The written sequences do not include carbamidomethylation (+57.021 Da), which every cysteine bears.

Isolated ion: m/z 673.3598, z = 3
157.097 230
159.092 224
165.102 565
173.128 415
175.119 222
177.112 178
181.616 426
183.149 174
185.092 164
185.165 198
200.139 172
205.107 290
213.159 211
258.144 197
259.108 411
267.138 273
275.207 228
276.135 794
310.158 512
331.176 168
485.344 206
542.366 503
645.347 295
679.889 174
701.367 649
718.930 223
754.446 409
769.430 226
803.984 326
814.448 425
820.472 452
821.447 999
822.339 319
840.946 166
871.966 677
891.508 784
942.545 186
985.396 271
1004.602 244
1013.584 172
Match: FQTPADK[+226.0776]LAFMGPLKK
Match probability: 90%
Mods: biotinylation on K7
Chemical formula: C94H148N22O23S2
Share of listed intensity explained: 40%
Bond coverage: 9 of 15
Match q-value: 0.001
Annotated peaks: 275.21 -> y2 +KK; 485.34 -> y4 +PL; 542.37 -> y5 +G; 820.47 -> y7 +FM; 891.51 -> y8 +A; 1004.60 -> y9 +L; 679.89 -> y10²⁺ +K[+226.0776]; 821.45 -> y13²⁺ +PAD; 871.97 -> y14²⁺ +T; 276.14 -> b2 +FQ; 259.11 -> b2-NH3

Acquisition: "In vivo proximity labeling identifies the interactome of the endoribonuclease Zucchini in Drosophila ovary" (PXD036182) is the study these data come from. Sample source (organism): Drosophila melanogaster. Experimental condition: material: ovary; extract: streptavidin-enriched biotinylated peptides. Proteolysis was carried out with trypsin. These are HCD spectra acquired on Orbitrap Eclipse.